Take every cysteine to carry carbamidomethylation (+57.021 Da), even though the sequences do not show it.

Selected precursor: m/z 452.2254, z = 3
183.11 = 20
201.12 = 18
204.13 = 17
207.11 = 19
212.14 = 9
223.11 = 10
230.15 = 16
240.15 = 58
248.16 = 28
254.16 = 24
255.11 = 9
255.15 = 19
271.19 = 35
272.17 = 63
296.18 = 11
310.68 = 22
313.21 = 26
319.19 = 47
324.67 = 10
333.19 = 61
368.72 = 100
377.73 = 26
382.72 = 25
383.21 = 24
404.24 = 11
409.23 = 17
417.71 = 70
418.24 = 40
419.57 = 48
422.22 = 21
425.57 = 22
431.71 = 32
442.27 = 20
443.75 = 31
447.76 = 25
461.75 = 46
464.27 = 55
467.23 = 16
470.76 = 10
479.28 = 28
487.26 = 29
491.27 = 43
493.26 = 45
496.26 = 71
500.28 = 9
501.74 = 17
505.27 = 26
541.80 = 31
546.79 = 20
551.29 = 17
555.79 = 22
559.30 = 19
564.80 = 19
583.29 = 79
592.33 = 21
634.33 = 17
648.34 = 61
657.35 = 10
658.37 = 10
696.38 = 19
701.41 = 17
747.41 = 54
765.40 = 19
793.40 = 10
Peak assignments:
248.16 y2
422.22 y4
493.26 y5
592.33 y6
313.21 b2
431.71 b6++
467.23 b7++
230.15 y2-H2O
296.18 b2-NH3
479.28 b4-H3PO4
240.15 b4-H3PO4++
333.19 b5-H3PO4++
382.72 b6-H3PO4++
418.24 b7-H3PO4++
461.75 b8-H3PO4++
501.74 b8-H2O++
505.27 b9-H3PO4++
555.79 b10-H3PO4++
419.57 p-H3PO4+++
Proposed peptides:
#1 RRPS[+79.9663]WVASSTK	0.98
Modifications: phosphorylation on S4 | Elemental formula: C55H92N19O19P | Explained intensity: 31% | Bond coverage: 5 of 10 | Protein match: C2 domain-containing protein (LMXM_14_1440, E9APZ2) | Organism: Leishmania mexicana | Measured neutral mass: 1353.654 Da | Residues the ladder does not order: P3-W5, T10-K11

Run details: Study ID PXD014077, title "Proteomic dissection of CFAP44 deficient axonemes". Taxonomy: Leishmania mexicana MHOM/GT/2001/U1103. The sample: strain: MHOM/GT/2001/U1103 Cas9 T7; material: flagellar skeletons (axonemes) of promastigotes; genotype: parental (Cas9 T7); extract: detergent- and salt-insoluble flagellar skeleton fraction. Enzyme: trypsin. Which instrument and fragmentation? Q Exactive and HCD.